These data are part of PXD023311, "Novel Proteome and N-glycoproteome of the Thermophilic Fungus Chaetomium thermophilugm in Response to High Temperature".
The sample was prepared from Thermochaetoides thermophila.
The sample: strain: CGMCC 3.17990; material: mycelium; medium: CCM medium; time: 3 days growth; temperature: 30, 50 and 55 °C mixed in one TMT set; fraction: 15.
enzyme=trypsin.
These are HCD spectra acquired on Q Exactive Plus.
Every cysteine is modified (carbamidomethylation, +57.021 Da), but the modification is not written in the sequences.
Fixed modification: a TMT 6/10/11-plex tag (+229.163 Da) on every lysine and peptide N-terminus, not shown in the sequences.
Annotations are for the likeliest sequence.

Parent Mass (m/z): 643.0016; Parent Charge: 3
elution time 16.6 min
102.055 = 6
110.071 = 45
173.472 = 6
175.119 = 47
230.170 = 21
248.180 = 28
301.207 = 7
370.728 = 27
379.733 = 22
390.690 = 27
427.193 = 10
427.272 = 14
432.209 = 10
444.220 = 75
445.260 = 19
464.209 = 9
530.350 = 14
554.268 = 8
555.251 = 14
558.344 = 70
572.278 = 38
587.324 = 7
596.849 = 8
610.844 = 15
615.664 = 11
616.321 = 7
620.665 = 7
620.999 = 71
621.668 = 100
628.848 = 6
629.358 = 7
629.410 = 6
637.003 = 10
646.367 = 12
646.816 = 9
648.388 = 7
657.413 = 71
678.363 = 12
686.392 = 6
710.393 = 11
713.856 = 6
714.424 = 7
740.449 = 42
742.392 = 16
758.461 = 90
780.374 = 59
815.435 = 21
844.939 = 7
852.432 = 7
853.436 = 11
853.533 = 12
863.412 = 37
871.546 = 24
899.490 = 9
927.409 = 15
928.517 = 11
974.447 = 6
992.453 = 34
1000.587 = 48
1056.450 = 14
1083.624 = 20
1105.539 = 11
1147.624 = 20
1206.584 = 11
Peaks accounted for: y1 +R = 175.119 | y4 +PGD = 444.220 | y5 +Q = 572.278 | y7 +HA = 780.374 | y7++ = 390.690 | y8 +M(+15.99) = 927.409 | y8++ = 464.209 | y9 +E = 1056.450 | b1 +A = 301.207 | b3 +GS = 445.260 | b4 +I = 558.344 | b5 +V = 657.413 | b6 +T = 758.461 | b7 +I = 871.546 | b8 +E = 1000.587 | b9 +M(+15.99) = 1147.624 | b11++ +HA = 678.363 | b12++ +Q = 742.392 | y4-NH3 = 427.193 | y5-H2O = 554.268 | y5-NH3 = 555.251 | y8-CH4SO = 863.412 | y8-CH4SO++ = 432.209 | y9-CH4SO = 992.453 | y10-CH4SO = 1105.539 | y11-CH4SO = 1206.584 | b6-H2O = 740.449 | b7-H2O = 853.533 | b9-CH4SO = 1083.624 | a4 = 530.350 | parent-CH4SO+++ = 621.668 | parent-H2O+++ = 637.003 | immonium E = 102.055 | immonium H = 110.071 | tag ion = 230.170
Candidates:
1) AGSIVTIEM(+15.99)HAQPGDR [confident, 99%]
PTMs: oxidation on M9 | Molecular formula: C78[13C]4H136N23[15N]O27S | Monoisotopic mass: 1925.9832 Da | Precursor mass error: -0.1 ppm | Intensity explained: 74% | Bonds covered: 11 of 15 | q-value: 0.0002 | Protein match: lytic cellulose monooxygenase (C4-dehydrogenating) (CTHT_0022130, G0S408) | Position in protein: 72-87 | Taxon: Chaetomium thermophilum | Residues whose order the peaks leave open: G2-S3, H10-A11, P13-D15